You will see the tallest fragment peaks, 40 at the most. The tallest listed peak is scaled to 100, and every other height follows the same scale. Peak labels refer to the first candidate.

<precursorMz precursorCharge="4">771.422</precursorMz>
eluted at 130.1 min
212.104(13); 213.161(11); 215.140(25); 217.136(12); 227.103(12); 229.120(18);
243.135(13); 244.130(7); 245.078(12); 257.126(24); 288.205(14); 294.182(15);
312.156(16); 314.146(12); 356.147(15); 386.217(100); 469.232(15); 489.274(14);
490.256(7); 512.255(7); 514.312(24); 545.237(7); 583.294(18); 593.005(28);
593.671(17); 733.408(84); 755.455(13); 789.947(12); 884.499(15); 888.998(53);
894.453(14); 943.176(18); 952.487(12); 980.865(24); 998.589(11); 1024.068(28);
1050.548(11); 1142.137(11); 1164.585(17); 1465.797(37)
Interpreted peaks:
ion	m/z
int(GGP)	212.10
int(TL)	215.14
int(PE)	227.10
int(EL)	243.14
b4	257.13
int(PEE)	356.15
y4	386.22
b10²⁺	469.23
y13³⁺	489.27
y5	514.31
y16³⁺	593.01
y13²⁺	733.41
y7	755.46
y14²⁺	789.95
y8	884.50
y16²⁺	889.00
y29³⁺	980.87
y20²⁺	1024.07
y22²⁺	1142.14
b13	1164.59
y13	1465.80
Candidate sequences: {"AAGGPFDAIHVGAAAPTLPEELLEQLKPGGR": "90%"}
Elemental formula: C138H220N38O42; Monoisotopic mass: 3081.6247 Da; Matched intensity: 71%; Bond coverage: 13 of 30; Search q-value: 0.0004; From protein: Protein-L-isoaspartate(D-aspartate) O-methyltransferase (NEMVEDRAFT_v1g203274, A7RWP0); Protein positions: 148-178; Neutral mass: 3081.659 Da; Termini: one end was not made by the enzyme; Stretches of unproven order: P5-I9, G12-A13, P16-T17, P19-L23, Q25-L26, P28-R31

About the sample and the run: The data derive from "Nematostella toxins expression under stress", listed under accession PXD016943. Derived from Nematostella vectensis. Conditions of this sample: material: whole polyps (3 females pooled); strain: North Carolina population; treatment: control (20 °C, normal conditions). Proteolysis: trypsin. These are HCD spectra acquired on Q Exactive.